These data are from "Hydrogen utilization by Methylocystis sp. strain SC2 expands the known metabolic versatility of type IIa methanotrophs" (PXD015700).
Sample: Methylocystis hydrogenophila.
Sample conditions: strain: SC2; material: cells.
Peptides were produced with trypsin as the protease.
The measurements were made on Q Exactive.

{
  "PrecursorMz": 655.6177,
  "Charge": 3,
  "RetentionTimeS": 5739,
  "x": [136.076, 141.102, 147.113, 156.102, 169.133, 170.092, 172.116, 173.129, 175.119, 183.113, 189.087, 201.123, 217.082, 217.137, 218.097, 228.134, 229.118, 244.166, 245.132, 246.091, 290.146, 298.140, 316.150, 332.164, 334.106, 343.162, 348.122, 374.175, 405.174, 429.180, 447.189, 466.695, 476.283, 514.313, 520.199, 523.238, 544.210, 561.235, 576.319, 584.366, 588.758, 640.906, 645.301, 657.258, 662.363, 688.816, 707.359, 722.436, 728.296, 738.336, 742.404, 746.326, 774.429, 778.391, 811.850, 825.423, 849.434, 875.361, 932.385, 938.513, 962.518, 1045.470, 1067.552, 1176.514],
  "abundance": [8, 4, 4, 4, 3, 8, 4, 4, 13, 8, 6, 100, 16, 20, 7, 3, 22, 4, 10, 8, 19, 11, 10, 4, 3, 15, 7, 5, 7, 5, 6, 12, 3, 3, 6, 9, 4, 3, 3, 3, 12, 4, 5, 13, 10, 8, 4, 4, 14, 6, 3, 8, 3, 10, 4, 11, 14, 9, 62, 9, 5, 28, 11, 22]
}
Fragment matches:
| m/z | ion |
|---|---|
| 175.119 | y1 |
| 201.123 | a2 |
| 217.137 | internal-LM-CO |
| 218.097 | internal-NM-CO |
| 228.134 | internal-LN |
| 229.118 | b2 |
| 245.132 | internal-LM |
| 246.091 | internal-NM |
| 290.146 | y2 |
| 298.140 | internal-DSL-H2O |
| 316.150 | internal-DSL |
| 332.164 | internal-SLM |
| 334.106 | internal-MDS |
| 343.162 | b3 |
| 405.174 | y3 |
| 429.180 | y7-H2O^2 |
| 447.189 | internal-MDSL |
| 466.695 | y8^2 |
| 520.199 | y4 |
| 523.238 | y9^2 |
| 588.758 | y10^2 |
| 645.301 | y11^2 |
| 657.258 | y5 |
| 688.816 | y12^2 |
| 728.296 | y6 |
| 746.326 | y13^2 |
| 811.850 | y14^2 |
| 875.361 | y7 |
| 932.385 | y8 |
| 1045.470 | y9 |
| 1176.514 | y10 |
Possible sequences:
1. DLNMDSLMIGFAHDDDR (confidence 99%)
Elemental formula: C81H125N23O30S2; Calculated mass: 1963.8404 Da; Mass error: -4.6 ppm; Intensity explained: 71%; Backbone bonds with an ion: 15 of 16; Neutral mass: 1963.831 Da; Residues whose order the peaks leave open: D1-L2